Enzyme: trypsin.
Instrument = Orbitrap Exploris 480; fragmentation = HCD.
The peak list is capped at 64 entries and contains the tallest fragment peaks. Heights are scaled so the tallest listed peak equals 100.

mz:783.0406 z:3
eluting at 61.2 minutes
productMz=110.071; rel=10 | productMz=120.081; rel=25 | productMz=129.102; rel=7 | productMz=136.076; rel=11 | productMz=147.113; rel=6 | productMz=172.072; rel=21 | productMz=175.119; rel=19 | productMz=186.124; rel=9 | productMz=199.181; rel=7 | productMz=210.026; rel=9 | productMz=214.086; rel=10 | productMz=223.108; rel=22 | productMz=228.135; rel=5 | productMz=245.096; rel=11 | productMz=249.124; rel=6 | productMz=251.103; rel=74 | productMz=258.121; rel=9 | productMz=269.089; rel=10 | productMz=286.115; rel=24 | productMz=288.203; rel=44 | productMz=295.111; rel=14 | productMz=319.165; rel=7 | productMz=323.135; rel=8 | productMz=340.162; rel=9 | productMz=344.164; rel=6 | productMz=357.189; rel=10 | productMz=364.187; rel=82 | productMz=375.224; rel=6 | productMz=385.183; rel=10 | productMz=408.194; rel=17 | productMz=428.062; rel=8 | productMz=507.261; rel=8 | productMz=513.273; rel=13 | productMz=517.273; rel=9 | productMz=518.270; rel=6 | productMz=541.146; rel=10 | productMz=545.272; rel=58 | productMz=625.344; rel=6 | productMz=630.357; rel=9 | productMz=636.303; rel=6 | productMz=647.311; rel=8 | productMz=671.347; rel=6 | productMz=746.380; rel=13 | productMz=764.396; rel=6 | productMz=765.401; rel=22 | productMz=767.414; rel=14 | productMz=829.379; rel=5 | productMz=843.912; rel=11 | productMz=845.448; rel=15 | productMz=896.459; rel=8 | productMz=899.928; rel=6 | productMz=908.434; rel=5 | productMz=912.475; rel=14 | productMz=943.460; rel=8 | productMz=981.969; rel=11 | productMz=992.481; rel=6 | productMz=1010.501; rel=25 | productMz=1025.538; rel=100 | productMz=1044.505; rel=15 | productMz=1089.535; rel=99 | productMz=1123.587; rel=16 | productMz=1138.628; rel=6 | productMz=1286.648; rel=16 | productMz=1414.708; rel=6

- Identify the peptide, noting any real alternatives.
  - GNNVFEGSGAQYLNEHLNDLR (99%)

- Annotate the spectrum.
  288.203 y2
1010.501 y8
120.081 immonium F
286.115 b3
172.072 b2
175.119 y1
1286.648 y10
1123.587 y9
767.414 y6
843.912 y15++
981.969 y17++
136.076 immonium Y
357.189 a4
110.071 immonium H
269.089 b3-NH3
385.183 b4
517.273 y4
630.357 y5
258.121 a3
896.459 y7
1414.708 y11
899.928 y16-NH3++
908.434 y16++
Probable co-eluting peptide: SYLIPM(+15.99)VVEQTNR (2+, m/z 783.40): b2 251.103, b3 364.187, y4 518.270, y5 647.311, y6 746.380, y7 845.448, y8 992.481, y9 1089.535